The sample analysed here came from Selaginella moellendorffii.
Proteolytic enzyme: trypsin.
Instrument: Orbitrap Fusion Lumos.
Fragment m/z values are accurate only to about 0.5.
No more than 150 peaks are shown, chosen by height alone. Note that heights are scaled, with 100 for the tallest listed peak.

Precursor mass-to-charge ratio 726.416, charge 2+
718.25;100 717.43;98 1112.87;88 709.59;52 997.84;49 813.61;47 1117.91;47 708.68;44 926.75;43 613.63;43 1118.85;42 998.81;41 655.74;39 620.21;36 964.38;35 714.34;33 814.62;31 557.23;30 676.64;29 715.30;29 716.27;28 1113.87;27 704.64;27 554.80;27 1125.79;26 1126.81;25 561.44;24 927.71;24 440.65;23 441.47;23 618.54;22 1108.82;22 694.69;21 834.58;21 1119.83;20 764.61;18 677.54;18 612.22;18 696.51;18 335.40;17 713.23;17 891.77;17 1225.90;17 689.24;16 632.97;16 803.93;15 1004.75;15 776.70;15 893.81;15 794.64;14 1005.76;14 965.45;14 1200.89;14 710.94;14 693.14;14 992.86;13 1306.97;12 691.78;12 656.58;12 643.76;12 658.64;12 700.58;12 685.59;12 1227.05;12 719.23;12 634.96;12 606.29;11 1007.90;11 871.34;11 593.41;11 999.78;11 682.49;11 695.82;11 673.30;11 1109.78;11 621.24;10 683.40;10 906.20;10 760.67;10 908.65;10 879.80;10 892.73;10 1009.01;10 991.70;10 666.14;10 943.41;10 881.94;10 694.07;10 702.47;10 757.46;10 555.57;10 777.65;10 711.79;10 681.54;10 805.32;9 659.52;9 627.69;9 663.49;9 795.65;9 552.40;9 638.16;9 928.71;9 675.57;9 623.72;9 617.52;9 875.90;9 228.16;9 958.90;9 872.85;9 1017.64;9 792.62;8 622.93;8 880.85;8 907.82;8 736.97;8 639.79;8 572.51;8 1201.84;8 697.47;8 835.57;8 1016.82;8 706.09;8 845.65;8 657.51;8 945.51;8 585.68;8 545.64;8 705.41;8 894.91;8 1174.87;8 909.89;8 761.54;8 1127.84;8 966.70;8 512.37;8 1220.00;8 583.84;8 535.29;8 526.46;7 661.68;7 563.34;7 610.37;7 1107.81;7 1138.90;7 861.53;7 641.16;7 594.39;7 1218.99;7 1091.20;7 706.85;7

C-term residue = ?
K (lysine).

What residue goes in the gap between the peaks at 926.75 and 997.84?
The spacing of 71.09 matches alanine (A), whose residue mass is 71.04.

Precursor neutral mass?
Subtract 1.00728 from the m/z and multiply the result by 2: 1450.817 Da.

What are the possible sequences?
AAALQALHDLITSK
Est. probability: 99%

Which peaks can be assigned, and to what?
335.40 = y3, 676.64 = y6, 813.61 = y7, 926.75 = y8, 997.84 = y9, 1125.79 = y10, 620.21 = y11++, 655.74 = y12++, 526.46 = b6, 776.70 = b8, 1004.75 = b10, 1117.91 = b11, 1218.99 = b12, 1107.81 = y10-H2O, 1108.82 = y10-NH3, 1200.89 = b12-H2O, 717.43 = precursor-H2O++, 814.62 = y7 isotope, 927.71 = y8 isotope, 1109.78 = y10-NH3 isotope, 1118.85 = b11 isotope